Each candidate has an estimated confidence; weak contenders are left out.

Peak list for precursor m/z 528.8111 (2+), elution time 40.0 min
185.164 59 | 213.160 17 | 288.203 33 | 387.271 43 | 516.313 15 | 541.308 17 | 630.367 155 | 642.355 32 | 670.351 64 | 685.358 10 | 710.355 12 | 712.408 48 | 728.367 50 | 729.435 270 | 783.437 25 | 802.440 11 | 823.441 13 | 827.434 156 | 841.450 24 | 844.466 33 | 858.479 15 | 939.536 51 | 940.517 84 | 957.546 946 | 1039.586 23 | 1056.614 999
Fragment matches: {"387.271": "y3 +LRV", "516.313": "y4 +E", "729.435": "y6 +GR", "844.466": "y7 +D", "957.546": "y8 +L", "213.160": "b2 +VL", "541.308": "b5 +DGR", "670.351": "b6 +E", "783.437": "b7 +L", "939.536": "b8 +R", "712.408": "y6-17", "827.434": "y7-17", "940.517": "y8-17", "185.164": "a2", "642.355": "a6", "1056.614": "p"}
Suggested sequence: VLDGRELRV (prob. 99%)
Modified residues: none
Chemical formula: C45H81N15O14
Monoisotopic mass: 1055.6087 Da
Share of listed intensity explained: 89%
Bond coverage: 7 of 8
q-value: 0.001
Source protein: Serine/arginine-rich splicing factor 2 (SRSF2, Q01130)
Taxon: Homo sapiens
Neutral mass: 1055.608 Da

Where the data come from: The specimen is from Homo sapiens. No protease was added before measurement. Mass spectrometer used: Orbitrap Fusion.